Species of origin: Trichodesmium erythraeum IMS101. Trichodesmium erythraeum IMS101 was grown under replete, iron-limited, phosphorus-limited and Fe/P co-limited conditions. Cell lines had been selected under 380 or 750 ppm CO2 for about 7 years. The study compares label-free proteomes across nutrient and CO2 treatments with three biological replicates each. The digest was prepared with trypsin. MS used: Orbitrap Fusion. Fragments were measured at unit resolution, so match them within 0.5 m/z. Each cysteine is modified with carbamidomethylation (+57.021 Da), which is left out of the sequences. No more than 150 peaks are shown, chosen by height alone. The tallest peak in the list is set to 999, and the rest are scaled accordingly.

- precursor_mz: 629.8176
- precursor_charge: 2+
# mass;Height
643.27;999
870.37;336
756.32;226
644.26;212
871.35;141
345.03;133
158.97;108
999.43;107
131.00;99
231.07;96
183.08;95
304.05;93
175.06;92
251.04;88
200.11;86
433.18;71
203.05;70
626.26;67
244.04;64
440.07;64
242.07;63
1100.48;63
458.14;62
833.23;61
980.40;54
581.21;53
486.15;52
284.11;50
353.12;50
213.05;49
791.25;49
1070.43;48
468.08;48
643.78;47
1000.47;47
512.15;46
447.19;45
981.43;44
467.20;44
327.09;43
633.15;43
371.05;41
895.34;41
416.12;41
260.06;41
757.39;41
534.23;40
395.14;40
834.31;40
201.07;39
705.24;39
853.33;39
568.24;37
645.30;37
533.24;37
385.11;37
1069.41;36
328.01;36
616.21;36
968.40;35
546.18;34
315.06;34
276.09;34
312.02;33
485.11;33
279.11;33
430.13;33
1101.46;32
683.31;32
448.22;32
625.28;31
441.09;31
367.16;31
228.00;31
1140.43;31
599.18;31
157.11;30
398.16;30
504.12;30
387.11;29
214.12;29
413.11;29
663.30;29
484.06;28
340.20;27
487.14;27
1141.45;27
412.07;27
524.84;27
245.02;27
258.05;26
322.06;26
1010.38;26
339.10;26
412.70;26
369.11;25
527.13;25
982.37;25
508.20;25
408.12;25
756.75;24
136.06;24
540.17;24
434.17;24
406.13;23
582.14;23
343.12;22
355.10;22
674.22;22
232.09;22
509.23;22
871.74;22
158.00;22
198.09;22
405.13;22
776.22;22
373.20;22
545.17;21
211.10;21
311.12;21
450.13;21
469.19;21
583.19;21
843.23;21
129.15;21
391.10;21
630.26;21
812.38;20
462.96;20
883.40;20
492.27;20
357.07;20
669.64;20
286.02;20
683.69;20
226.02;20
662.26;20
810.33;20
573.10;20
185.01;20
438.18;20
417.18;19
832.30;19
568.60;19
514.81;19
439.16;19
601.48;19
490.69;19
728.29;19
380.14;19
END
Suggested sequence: SATENLPIEER
Est. probability: 0.99
Precursor error: +0.4 ppm; Share of listed intensity explained: 41%; Bond coverage: 9 of 10; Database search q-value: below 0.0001; Source protein: Methionine synthase (Tery_1073, Q116Y2); Protein positions: 632-642; Protein's organism: Trichodesmium erythraeum; Measured neutral mass: 1257.621 Da
Assigned peaks:
* 131.00 = a2+
* 158.97 = b2+
* 175.06 = y1+
* 242.07 = b3-H2O+
* 260.06 = b3+
* 304.05 = y2+
* 371.05 = b4-H2O+
* 416.12 = y3-NH3+
* 433.18 = y3+
* 434.17 = y3+ iso1
* 485.11 = b5-H2O+
* 486.15 = b5-NH3+
* 546.18 = y4+
* 599.18 = b6-NH3+
* 616.21 = b6+
* 625.28 = y5-H2O+
* 626.26 = y5-NH3+
* 643.27 = y5+
* 756.32 = y6+
* 853.33 = y7-NH3+
* 870.37 = y7+
* 871.35 = y7+ iso1
* 999.43 = y8+
* 1000.47 = y8+ iso1
* 1100.48 = y9+
* 1101.46 = y9+ iso1